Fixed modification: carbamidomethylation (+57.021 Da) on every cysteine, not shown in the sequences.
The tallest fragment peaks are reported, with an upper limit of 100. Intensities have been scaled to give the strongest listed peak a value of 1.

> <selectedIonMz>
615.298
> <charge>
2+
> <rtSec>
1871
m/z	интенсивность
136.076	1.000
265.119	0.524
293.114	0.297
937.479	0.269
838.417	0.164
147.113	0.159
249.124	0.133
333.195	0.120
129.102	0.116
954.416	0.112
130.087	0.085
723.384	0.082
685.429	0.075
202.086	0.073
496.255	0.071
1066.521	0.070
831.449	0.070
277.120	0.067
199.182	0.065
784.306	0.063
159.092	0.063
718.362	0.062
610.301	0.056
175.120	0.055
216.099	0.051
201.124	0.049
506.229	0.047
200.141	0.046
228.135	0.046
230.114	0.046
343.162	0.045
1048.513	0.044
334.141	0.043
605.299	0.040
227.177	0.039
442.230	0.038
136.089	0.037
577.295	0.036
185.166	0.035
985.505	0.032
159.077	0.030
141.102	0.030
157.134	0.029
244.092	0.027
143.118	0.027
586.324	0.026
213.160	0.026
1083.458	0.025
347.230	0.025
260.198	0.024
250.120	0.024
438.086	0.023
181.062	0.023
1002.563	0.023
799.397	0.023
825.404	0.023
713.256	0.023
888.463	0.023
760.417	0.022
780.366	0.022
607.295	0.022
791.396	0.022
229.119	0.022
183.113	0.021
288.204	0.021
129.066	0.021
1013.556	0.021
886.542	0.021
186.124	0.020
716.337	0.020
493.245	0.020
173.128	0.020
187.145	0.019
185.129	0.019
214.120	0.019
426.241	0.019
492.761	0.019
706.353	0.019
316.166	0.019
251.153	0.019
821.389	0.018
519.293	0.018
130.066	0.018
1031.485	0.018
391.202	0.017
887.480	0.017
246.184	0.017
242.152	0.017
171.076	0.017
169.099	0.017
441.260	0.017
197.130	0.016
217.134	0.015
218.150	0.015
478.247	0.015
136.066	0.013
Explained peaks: y1 +K 147.113; y2 +W 333.195; y3 +Y 496.255; y4 +N 610.301; y5 +L 723.384; y6 +D 838.417; y7 +V 937.479; y8 +E 1066.521; b2 +YE 293.114; y1-H2O 129.102; y1-NH3 130.087; y2-NH3 316.166; y3-H2O 478.247; y5-NH3 706.353; y6-NH3 821.389; y8-H2O 1048.513; a2 265.119; int(LN-CO) 200.141; int(EV-CO) 201.124; int(LN) 228.135; int(EV) 229.119; int(DLN) 343.162; int(VDLN) 442.230; int(DLNY) 506.229; imm Y 136.076; imm W 159.092
Likeliest peptide: YEVDLNYWK (high)
Intensity explained: 61% | Cleavages seen: 8 of 8

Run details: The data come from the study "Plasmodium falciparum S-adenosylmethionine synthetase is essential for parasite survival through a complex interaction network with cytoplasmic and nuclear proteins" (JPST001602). Proteolysis: trypsin. MS2 fragmentation method: HCD.